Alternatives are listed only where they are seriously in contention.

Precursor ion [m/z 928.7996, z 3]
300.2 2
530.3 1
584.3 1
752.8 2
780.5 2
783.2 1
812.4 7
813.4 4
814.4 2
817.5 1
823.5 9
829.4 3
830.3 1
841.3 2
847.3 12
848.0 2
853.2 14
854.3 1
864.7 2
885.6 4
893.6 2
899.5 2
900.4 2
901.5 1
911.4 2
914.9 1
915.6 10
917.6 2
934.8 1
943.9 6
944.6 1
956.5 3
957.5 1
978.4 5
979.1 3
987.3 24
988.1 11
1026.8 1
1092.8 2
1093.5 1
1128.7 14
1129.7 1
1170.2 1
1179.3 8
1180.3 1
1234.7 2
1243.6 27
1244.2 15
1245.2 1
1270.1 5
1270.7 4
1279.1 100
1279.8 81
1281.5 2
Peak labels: 812.4 (y8) | 813.4 (y8 isotope) | 864.7 (b13++) | 943.9 (b15++) | 956.5 (y10) | 957.5 (y10 isotope) | 987.3 (b16++) | 1092.8 (b18++) | 1243.6 (b21++) | 1279.1 (b22++)
Best hit: [+229.1629]-GSEEPPVFLEIHYTGSPNATEAPL [very likely, 90%]
Molecular formula: C123[13C]4H191N28[15N]O41
Bond coverage: 7 of 23
Species: Rattus norvegicus
Order not fixed by the main ion series: G1-Y13, P17-N18, A19-E21, P23-L24

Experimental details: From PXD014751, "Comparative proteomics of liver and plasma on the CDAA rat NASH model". The biological material was derived from Rattus norvegicus. Experimental condition: strain: Han Wistar (RjHan:WI); time: 12 weeks on diet; diet: CDAA and CSAA animals mixed in one TMT plex. The digestion used trypsin. The instrument in this experiment was Orbitrap Fusion Lumos; ions were fragmented by CID. Low-resolution MS/MS; allow 0.5 m/z on fragment masses.